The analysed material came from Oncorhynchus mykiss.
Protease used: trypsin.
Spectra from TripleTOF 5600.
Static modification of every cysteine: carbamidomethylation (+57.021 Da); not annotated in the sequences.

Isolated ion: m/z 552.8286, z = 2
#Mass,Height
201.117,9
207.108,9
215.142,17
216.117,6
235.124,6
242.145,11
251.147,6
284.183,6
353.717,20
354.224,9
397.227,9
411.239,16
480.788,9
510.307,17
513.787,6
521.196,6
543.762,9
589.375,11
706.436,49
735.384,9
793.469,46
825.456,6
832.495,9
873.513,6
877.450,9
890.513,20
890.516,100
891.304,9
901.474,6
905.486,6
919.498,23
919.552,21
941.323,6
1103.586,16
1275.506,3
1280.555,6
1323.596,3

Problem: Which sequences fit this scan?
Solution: TLPSPVVHVR - 0.99

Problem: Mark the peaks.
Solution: 215.142: b2+, 353.717: y6++, 411.239: y3+, 510.307: y4+, 706.436: y6+, 793.469: y7+, 890.516: y8+

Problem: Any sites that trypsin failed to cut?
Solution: None were missed.

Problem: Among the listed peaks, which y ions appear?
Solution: y3, y4, y6, y7 and y8.

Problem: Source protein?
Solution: RRM domain-containing protein (GSONMT00037543001, A0A060XKC8), residues 114 to 123; it is shared, with other genes numbering 11.

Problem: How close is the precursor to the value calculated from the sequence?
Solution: -2.2 ppm, based on a calculated m/z of 552.8298.